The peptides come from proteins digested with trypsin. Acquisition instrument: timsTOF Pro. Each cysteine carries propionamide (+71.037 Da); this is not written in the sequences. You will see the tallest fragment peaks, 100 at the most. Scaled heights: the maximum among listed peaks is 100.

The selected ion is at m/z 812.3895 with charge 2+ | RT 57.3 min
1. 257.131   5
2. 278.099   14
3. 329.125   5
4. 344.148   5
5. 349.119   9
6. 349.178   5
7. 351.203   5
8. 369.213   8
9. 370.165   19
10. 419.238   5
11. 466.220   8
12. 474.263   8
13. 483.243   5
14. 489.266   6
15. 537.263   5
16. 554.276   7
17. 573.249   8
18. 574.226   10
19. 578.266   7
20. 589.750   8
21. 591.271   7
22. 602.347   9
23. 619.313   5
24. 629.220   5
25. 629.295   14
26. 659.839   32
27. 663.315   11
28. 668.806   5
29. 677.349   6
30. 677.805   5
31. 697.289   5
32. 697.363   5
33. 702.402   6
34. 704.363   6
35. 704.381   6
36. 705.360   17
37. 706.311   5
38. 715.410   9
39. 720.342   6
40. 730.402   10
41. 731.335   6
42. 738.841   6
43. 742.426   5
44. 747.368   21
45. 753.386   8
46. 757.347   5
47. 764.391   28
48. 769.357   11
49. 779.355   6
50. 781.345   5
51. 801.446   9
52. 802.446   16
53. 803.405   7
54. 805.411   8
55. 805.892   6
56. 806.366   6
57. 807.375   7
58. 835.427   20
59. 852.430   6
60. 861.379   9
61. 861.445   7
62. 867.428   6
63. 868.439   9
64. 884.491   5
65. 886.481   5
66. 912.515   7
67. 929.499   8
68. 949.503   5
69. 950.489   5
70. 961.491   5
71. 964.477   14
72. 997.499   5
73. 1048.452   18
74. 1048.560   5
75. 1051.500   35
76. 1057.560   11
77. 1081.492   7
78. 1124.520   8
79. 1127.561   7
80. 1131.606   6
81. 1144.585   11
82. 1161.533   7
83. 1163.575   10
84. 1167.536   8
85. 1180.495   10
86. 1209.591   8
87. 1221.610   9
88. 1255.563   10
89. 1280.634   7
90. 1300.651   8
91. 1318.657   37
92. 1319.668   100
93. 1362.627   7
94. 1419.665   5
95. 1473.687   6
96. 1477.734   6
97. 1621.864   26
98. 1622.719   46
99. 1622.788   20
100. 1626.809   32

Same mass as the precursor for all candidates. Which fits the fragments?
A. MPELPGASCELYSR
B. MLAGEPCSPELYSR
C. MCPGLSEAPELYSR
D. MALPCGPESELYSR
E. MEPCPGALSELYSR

C, MCPGLSEAPELYSR. b and y ion matches: 1 for A, 2 for B, 8 for C, 1 for D and 1 for E.

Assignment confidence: almost certain
Fragment annotation: {"a2": 278.099, "int CPG": 329.125, "b5": 573.249, "y12^2+": 659.839, "y6-NH3": 747.368, "y6": 764.391, "y7": 835.427, "y8": 964.477, "y9": 1051.500, "y11": 1221.610, "y12-H2O": 1300.651, "y12": 1318.657}